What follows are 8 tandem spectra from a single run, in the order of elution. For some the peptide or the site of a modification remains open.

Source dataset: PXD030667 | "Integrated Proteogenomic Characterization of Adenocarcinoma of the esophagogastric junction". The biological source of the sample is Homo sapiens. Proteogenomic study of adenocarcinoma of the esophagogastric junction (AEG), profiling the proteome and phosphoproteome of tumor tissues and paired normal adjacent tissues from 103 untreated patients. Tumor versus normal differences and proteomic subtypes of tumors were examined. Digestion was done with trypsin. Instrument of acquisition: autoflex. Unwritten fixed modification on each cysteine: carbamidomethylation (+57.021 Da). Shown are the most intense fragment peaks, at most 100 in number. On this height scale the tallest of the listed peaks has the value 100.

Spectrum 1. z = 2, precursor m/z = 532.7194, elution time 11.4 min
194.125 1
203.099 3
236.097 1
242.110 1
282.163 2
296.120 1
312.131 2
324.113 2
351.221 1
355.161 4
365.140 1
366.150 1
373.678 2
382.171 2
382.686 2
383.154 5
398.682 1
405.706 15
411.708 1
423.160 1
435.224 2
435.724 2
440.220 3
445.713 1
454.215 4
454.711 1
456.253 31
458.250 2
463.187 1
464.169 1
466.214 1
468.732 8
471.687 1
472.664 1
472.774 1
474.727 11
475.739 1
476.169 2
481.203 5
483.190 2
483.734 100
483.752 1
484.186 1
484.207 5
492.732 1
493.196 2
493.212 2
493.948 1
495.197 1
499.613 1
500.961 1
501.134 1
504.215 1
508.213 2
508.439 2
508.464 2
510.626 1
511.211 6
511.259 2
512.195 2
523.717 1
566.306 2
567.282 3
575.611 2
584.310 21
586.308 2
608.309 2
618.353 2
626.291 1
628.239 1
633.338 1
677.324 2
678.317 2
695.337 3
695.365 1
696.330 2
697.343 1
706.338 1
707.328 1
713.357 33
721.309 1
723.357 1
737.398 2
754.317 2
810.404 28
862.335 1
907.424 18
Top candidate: SS[+79.9663]PEQPRPS
ID confidence: 90%
Other candidates: S[+79.9663]SPEQPRPS [10%]
The doubt is over which residue is modified.
Annotated peaks (first sequence): 203.099 [y2]; 456.253 [y4]; 584.310 [y5]; 713.357 [y6]; 810.404 [y7]; 405.706 [y7²⁺]; 862.335 [b7]; 566.306 [y5-H2O]; 567.282 [y5-NH3]; 695.337 [y6-H2O]; 696.330 [y6-NH3]; 440.220 [y8-H3PO4²⁺]; 383.154 [b4-H3PO4]; 511.211 [b5-H3PO4]; 382.686 [b7-H3PO4²⁺]; 423.160 [b7-NH3²⁺]; 471.687 [b8-NH3²⁺]; 483.734 [prec-H3PO4²⁺]; 523.717 [prec-H2O²⁺]; 355.161 [int PEQ]; 511.259 [int EQPR]; 608.309 [int PEQPR]

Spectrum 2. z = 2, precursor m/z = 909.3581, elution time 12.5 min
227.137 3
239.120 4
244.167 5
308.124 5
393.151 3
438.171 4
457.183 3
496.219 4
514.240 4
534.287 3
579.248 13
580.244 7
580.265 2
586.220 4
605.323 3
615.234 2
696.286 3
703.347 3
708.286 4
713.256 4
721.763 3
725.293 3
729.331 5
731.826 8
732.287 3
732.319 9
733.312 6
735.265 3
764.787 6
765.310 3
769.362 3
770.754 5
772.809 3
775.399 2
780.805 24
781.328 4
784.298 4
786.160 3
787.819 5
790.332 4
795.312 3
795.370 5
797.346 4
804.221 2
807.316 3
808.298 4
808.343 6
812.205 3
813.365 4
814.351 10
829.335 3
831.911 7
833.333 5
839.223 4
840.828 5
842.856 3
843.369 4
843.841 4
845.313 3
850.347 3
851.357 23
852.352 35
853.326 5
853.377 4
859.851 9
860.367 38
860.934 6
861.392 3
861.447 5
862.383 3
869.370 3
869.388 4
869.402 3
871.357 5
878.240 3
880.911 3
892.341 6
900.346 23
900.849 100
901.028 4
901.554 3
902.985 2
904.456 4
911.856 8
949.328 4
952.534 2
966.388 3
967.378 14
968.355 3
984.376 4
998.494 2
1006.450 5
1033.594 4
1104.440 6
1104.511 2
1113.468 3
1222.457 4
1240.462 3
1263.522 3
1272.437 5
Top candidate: no confident match

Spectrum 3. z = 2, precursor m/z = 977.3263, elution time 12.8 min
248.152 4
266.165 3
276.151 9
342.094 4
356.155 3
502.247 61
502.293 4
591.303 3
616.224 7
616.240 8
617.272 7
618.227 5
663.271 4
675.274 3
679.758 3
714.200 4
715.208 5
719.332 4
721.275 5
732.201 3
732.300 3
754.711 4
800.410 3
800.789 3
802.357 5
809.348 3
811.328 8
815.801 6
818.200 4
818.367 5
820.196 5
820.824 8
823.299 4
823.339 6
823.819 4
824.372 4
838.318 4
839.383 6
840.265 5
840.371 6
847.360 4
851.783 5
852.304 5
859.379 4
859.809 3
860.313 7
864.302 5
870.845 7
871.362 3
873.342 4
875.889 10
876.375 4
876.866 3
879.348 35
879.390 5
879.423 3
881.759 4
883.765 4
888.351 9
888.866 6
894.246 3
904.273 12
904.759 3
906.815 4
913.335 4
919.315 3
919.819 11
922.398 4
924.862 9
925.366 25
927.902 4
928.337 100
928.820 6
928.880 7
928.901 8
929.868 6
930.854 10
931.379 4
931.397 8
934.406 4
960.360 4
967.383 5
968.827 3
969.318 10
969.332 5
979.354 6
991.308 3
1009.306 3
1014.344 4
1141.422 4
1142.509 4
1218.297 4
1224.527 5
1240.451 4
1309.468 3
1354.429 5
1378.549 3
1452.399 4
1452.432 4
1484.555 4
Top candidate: HKS[+79.9663]NS[+79.9663]PES[+79.9663]ETDPEEK
ID confidence: 95%
Annotated peaks: 276.151 [y2]; 502.247 [y4]; 617.272 [y5]; 847.360 [y7]; 1014.344 [y8]; 1240.451 [y10]; 714.200 [b5]; 1452.399 [b11]; 904.273 [b14²⁺]; 1309.468 [y11-H3PO4]; 859.809 [y14-H3PO4²⁺]; 248.152 [b2-H2O]; 616.224 [b5-H3PO4]; 1009.306 [b8-H3PO4]; 1354.429 [b11-H3PO4]; 928.337 [prec-H3PO4²⁺]

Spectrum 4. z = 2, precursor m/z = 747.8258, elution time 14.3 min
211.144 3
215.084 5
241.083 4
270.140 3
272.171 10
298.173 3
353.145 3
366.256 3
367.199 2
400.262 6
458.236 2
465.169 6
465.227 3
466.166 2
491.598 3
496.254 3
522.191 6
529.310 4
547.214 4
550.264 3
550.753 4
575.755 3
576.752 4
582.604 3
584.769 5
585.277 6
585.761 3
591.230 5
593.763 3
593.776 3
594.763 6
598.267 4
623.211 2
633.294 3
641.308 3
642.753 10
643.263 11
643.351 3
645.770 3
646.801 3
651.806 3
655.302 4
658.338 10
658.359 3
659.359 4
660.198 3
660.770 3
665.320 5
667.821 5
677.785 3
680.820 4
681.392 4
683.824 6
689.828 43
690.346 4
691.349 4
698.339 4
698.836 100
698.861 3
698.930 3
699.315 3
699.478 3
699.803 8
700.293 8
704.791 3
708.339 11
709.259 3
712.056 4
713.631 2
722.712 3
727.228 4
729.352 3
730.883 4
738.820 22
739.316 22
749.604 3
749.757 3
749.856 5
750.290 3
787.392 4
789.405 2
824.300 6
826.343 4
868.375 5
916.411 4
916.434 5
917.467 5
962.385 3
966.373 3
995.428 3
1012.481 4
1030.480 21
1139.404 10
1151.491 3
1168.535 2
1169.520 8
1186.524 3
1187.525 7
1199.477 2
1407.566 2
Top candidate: PLSS[+79.9663]GGEEEEKPR
ID confidence: 90%
Other candidates: PLS[+79.9663]SGGEEEEKPR [10%]
The doubt is over which residue is modified.
Annotated peaks (first sequence): 272.171 [y2]; 400.262 [y3]; 529.310 [y4]; 658.359 [y5]; 787.392 [y6]; 916.434 [y7]; 1030.480 [y9]; 642.753 [y11²⁺]; 211.144 [b2]; 298.173 [b3]; 465.169 [b4]; 522.191 [b5]; 660.770 [b12²⁺]; 1012.481 [y9-H2O]; 550.264 [y10-H3PO4²⁺]; 1186.524 [y11-H3PO4]; 593.776 [y11-H3PO4²⁺]; 367.199 [b4-H3PO4]; 868.375 [b9-H3PO4]; 698.836 [prec-H3PO4²⁺]; 738.820 [prec-H2O²⁺]; 739.316 [prec-NH3²⁺]

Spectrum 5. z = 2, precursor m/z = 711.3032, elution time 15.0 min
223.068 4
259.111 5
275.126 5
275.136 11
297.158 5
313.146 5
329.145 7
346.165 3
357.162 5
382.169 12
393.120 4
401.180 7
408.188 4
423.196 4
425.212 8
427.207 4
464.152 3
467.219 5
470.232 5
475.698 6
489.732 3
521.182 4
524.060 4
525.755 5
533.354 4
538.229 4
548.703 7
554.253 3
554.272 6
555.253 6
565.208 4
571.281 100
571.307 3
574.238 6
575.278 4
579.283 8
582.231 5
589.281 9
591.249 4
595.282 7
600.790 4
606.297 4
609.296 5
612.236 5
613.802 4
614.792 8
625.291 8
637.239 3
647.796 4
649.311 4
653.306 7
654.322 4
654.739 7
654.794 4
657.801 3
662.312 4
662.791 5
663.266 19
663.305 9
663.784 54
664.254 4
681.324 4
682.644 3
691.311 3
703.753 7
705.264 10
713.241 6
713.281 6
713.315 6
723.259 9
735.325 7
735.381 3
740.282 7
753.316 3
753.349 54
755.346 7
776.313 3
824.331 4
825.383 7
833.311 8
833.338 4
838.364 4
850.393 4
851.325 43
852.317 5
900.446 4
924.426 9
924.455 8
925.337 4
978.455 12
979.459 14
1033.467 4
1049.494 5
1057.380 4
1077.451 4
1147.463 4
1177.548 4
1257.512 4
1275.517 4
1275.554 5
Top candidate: SATAS[+79.9663]PQQPQAQQ
ID confidence: 55%
Other candidates: S[+79.9663]ATASPQQPQAQQ [40%]
The doubt is over which residue is modified.
Annotated peaks (first sequence): 275.136 [y2]; 346.165 [y3]; 571.281 [y5]; 924.455 [y8]; 723.259 [b7]; 851.325 [b8]; 1147.463 [b11]; 1275.554 [b12]; 329.145 [y3-NH3]; 554.253 [y5-NH3]; 313.146 [b4-H2O]; 625.291 [b7-H3PO4]; 705.264 [b7-H2O]; 753.349 [b8-H3PO4]; 833.311 [b8-H2O]; 850.393 [b9-H3PO4]; 978.455 [b10-H3PO4]; 1049.494 [b11-H3PO4]; 1177.548 [b12-H3PO4]; 1257.512 [b12-H2O]; 662.312 [prec-H3PO4²⁺]; 425.212 [int QPQA]; 464.152 [int AS[+79.9663]PQ]; 579.283 [int PQQPQ]; 979.459 [b10-H3PO4 M+1]

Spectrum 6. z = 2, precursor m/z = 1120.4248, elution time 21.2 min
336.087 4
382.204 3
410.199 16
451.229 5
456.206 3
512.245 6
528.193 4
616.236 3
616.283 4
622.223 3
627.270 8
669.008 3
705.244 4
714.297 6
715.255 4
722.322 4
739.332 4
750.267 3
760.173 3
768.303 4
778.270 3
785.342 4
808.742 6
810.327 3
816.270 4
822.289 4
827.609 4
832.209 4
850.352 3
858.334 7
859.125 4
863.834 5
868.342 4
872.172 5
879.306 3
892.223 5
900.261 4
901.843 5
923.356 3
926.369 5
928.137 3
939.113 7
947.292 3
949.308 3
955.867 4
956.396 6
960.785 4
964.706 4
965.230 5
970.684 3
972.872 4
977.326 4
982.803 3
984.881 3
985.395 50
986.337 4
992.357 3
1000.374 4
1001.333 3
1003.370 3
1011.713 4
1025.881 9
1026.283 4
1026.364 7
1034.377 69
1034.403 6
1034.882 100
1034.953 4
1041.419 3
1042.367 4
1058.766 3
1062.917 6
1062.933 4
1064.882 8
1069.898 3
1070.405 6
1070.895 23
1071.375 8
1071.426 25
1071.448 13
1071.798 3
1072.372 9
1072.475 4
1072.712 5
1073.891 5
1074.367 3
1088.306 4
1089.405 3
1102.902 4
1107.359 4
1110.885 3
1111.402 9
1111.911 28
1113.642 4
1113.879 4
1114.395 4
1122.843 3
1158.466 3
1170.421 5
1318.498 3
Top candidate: TAPAS[+79.9663]PTTDSCDGNASDSSYR
ID confidence: 75%
Other candidates: TAPASPTT[+79.9663]DSCDGNASDSSYR [10%]; something else [15%]
The doubt is over which residue is modified.
Annotated peaks (first sequence): 512.245 [y4]; 627.270 [y5]; 714.297 [y6]; 785.342 [y7]; 956.396 [y9]; 1071.426 [y10]; 616.236 [y11²⁺]; 1318.498 [y12]; 1034.377 [y19²⁺]; 1069.898 [y20²⁺]; 768.303 [y7-NH3]; 858.334 [y16-NH3²⁺]; 977.326 [y18-NH3²⁺]; 985.395 [y19-H3PO4²⁺]; 1025.881 [y19-NH3²⁺]; 410.199 [b5-H3PO4]; 1071.448 [prec-H3PO4²⁺]; 1111.402 [prec-H2O²⁺]; 1111.911 [prec-NH3²⁺]; 1034.882 [y19²⁺ M+1]; 1070.405 [y20²⁺ M+1]

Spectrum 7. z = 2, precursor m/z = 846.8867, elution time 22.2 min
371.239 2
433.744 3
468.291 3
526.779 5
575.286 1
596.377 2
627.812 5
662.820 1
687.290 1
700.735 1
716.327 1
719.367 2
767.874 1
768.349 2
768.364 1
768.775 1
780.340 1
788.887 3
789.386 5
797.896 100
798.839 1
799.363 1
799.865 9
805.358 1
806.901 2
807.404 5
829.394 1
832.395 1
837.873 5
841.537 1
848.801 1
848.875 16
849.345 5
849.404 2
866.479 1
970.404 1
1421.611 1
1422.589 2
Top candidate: SALS[+79.9663]SDGEGQGRPVPR
ID confidence: 40%
Other candidates: S[+79.9663]ALSSDGEGQGRPVPR [30%]; something else [30%]
The doubt is over which residue is modified.
Annotated peaks (first sequence): 371.239 [y3]; 468.291 [y4]; 866.479 [y8]; 433.744 [y8²⁺]; 526.779 [y10²⁺]; 627.812 [y12²⁺]; 1421.611 [b14]; 575.286 [y11-H2O²⁺]; 797.896 [prec-H3PO4²⁺]; 837.873 [prec-H2O²⁺]

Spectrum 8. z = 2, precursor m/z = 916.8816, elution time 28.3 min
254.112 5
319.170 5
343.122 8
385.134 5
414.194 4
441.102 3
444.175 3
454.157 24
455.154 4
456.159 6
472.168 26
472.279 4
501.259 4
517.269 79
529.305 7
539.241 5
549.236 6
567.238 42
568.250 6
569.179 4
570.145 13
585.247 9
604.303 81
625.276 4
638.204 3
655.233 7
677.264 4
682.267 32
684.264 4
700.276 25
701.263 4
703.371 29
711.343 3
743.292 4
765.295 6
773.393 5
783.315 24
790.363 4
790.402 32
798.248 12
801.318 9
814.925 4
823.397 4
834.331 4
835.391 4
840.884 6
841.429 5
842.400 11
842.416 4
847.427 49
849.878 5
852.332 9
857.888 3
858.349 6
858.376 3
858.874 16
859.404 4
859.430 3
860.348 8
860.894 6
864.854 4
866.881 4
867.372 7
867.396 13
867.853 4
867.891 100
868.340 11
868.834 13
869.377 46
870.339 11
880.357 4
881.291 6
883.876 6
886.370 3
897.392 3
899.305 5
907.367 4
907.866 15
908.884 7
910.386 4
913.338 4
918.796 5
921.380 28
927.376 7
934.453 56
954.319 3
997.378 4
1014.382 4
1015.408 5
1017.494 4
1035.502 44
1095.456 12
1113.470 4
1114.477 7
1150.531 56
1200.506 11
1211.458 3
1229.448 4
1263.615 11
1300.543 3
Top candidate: SS[+79.9663]ADELDTSGSVSPTSGR
ID confidence: 60%
Other candidates: S[+79.9663]SADELDTSGSVSPTSGR [40%]
The doubt is over which residue is modified.
Annotated peaks (first sequence): 319.170 [y3]; 517.269 [y5]; 604.303 [y6]; 703.371 [y7]; 790.402 [y8]; 847.427 [y9]; 934.453 [y10]; 1035.502 [y11]; 1150.531 [y12]; 1263.615 [y13]; 441.102 [b4]; 570.145 [b5]; 798.248 [b7]; 899.305 [b8]; 1229.448 [b12]; 773.393 [y8-NH3]; 1017.494 [y11-H2O]; 864.854 [y17-NH3²⁺]; 343.122 [b4-H3PO4]; 472.168 [b5-H3PO4]; 585.247 [b6-H3PO4]; 700.276 [b7-H3PO4]; 801.318 [b8-H3PO4]; 881.291 [b8-H2O]; 1211.458 [b12-H2O]; 867.891 [prec-H3PO4²⁺]; 907.866 [prec-H2O²⁺]